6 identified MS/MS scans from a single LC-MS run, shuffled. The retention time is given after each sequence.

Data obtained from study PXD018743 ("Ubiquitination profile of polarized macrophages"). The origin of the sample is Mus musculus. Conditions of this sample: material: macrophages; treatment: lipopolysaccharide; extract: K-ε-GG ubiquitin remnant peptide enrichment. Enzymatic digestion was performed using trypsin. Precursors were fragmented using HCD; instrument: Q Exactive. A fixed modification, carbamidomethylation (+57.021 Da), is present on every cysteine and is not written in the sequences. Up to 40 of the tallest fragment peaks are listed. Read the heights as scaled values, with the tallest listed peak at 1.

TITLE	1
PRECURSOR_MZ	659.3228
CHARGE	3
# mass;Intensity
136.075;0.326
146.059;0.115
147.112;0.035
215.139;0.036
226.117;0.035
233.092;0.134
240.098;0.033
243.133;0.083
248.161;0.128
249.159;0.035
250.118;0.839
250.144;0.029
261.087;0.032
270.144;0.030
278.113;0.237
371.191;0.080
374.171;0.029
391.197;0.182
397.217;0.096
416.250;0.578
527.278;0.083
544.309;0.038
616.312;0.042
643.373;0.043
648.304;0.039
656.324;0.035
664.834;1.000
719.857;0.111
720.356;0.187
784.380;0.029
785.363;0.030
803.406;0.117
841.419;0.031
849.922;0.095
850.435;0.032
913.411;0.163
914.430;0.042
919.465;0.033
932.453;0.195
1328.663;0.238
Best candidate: NYLEQPGK[GG]ECVQPATK, 99%
Matched peaks: 136.08 Y immonium; 147.11 y_1; 215.14 internal LE-CO; 226.12 internal QP; 243.13 internal LE; 248.16 y_2; 250.12 a_2; 261.09 b_2-NH3; 270.14 internal PAT; 278.11 b_2; 371.19 internal LEQ; 374.17 b_3-NH3; 391.20 b_3; 397.22 internal PGK[GG]; 416.25 y_4; 527.28 y_5-NH3; 544.31 y_5; 616.31 y_10²⁺; 643.37 y_6; 648.30 b_5; 656.32 y_11-NH3²⁺; 664.83 y_11²⁺; 719.86 y_12-H2O²⁺; 720.36 y_12-NH3²⁺; 784.38 y_13-H2O²⁺; 785.36 internal PGK[GG]ECV; 803.41 y_7; 841.42 y_14-NH3²⁺; 849.92 y_14²⁺; 914.43 y_8-H2O; 932.45 y_8; 1328.66 y_11
Eluted at 36.5 min

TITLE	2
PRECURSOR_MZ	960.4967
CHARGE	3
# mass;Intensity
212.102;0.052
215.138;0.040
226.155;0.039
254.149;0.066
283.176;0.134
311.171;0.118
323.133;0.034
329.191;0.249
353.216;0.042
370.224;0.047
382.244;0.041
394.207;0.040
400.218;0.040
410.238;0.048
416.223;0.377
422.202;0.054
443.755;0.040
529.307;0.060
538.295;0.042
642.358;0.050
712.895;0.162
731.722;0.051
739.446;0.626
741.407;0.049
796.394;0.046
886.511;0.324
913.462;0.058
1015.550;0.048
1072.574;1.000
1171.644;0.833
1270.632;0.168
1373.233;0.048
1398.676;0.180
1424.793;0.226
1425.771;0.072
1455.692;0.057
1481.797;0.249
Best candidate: ITNAK[GG]GDVEEVQGPGVVGEFPIISPGR, 99%
Matched peaks: 212.10 internal GPG; 215.14 b_2; 254.15 internal PGV; 311.17 b_3-H2O; 329.19 y_3; 353.22 internal PGVV; 370.22 y_7²⁺; 400.22 b_4; 410.24 internal PGVVG; 416.22 y_4; 443.76 y_8²⁺; 529.31 y_5; 642.36 b_5; 712.90 y_14²⁺; 739.45 y_7; 741.41 y_15²⁺; 796.39 b_7-H2O; 886.51 y_8; 913.46 b_8; 1015.55 y_9; 1072.57 y_10; 1171.64 y_11; 1270.63 b_11; 1398.68 b_12; 1424.79 y_14; 1455.69 b_13; 1481.80 y_15
Eluted at 65.9 min

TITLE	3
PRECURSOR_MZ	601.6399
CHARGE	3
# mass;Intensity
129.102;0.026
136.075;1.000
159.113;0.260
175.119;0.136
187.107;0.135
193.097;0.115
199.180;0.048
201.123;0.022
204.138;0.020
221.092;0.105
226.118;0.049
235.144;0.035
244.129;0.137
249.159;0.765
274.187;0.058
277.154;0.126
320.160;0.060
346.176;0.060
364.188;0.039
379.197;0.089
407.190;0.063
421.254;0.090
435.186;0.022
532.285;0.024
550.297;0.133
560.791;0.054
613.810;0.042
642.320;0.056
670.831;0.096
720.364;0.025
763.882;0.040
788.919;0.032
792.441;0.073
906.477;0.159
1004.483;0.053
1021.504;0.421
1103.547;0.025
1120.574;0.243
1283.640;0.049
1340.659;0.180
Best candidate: YISVGYVDNK[GG]EFVR, 99%
Matched peaks: 136.08 Y immonium; 159.11 internal SV-CO; 175.12 y_1; 187.11 internal SV; 193.10 internal GY-CO; 201.12 internal IS; 221.09 internal GY; 226.12 internal SVG-H2O; 244.13 internal SVG; 249.16 a_2; 274.19 y_2; 277.15 b_2; 320.16 internal VGY; 346.18 b_3-H2O; 364.19 b_3; 407.19 internal SVGY; 421.25 y_3; 435.19 internal GYVD; 532.29 y_4-H2O; 550.30 y_4; 560.79 y_8²⁺; 642.32 y_9²⁺; 670.83 y_10²⁺; 720.36 y_11²⁺; 763.88 y_12²⁺; 792.44 y_5; 906.48 y_6; 1004.48 y_7-NH3; 1021.50 y_7; 1103.55 y_8-NH3; 1120.57 y_8; 1283.64 y_9; 1340.66 y_10
Eluted at 54.2 min

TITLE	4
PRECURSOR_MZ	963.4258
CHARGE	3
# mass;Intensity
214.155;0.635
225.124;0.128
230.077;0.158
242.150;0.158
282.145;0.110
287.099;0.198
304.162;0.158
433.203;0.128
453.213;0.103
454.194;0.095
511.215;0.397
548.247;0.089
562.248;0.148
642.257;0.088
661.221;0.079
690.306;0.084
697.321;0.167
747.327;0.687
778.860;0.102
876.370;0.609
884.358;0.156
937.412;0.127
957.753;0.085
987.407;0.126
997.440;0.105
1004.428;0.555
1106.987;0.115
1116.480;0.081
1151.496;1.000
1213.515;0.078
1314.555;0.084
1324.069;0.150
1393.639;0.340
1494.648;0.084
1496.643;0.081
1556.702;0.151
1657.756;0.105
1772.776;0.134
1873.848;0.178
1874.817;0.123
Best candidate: QIGGDGMQDITDTYK[GG]FQEGQEEER, 99%
Matched peaks: 214.16 a_2; 225.12 b_2-NH3; 230.08 internal GGD; 242.15 b_2; 282.15 b_3-NH3; 287.10 internal GGDG; 304.16 y_2; 433.20 y_3; 453.21 b_5-H2O; 454.19 b_5-NH3; 511.22 b_6-NH3; 562.25 y_4; 642.26 b_7-NH3; 690.31 y_5; 697.32 y_10²⁺; 747.33 y_6; 778.86 y_11²⁺; 876.37 y_7; 884.36 b_9-H2O; 937.41 y_14²⁺; 957.75 precursor-NH3³⁺; 987.41 y_8-NH3; 997.44 b_10-H2O; 1004.43 y_8; 1106.99 y_17-NH3²⁺; 1151.50 y_9; 1213.52 b_12-H2O; 1314.56 b_13-H2O; 1324.07 y_22²⁺; 1393.64 y_10; 1556.70 y_11; 1657.76 y_12; 1772.78 y_13
Eluted at 56.9 min

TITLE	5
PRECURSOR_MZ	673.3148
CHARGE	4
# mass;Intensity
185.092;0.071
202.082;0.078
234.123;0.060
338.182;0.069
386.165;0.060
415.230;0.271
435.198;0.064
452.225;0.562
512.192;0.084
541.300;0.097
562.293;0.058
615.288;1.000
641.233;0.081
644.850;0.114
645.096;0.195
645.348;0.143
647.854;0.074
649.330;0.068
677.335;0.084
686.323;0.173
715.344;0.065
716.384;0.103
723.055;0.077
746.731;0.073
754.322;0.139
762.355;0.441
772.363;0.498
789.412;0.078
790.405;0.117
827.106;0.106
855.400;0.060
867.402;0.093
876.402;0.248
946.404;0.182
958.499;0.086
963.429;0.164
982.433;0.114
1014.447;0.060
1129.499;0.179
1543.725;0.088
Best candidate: TAK[GG]FDILEHQMDPSSNFYNYR, 99%
Matched peaks: 185.09 internal PS; 202.08 internal SN; 338.18 y_2; 386.17 internal PSSN; 415.23 b_3; 435.20 y_3-NH3; 452.23 y_3; 512.19 internal HQMD; 562.29 b_4; 615.29 y_4; 649.33 b_10²⁺; 762.36 y_5; 772.36 b_12²⁺; 790.41 b_6; 855.40 b_14-H2O²⁺; 876.40 y_6; 946.40 y_7-NH3; 963.43 y_7; 1129.50 y_9-H2O; 1543.73 b_12
Eluted at 63.6 min

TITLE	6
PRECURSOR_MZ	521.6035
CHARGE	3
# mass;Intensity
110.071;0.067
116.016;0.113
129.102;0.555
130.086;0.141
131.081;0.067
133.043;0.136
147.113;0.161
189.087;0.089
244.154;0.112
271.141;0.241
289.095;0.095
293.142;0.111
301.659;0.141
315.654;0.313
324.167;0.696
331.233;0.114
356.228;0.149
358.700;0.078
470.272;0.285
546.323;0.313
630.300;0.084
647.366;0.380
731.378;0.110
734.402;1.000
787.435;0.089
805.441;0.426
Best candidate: IK[GG]NCQASTSQALK, 99%
Matched peaks: 129.10 y_1-H2O; 130.09 y_1-NH3; 133.04 C(cam) immonium; 147.11 y_1; 189.09 internal ST; 289.10 internal CQ; 315.65 b_4²⁺; 331.23 y_3; 356.23 b_2; 358.70 y_7-H2O²⁺; 470.27 b_3; 546.32 y_5; 630.30 b_4; 647.37 y_6; 734.40 y_7; 787.44 y_8-H2O; 805.44 y_8
Eluted at 23.0 min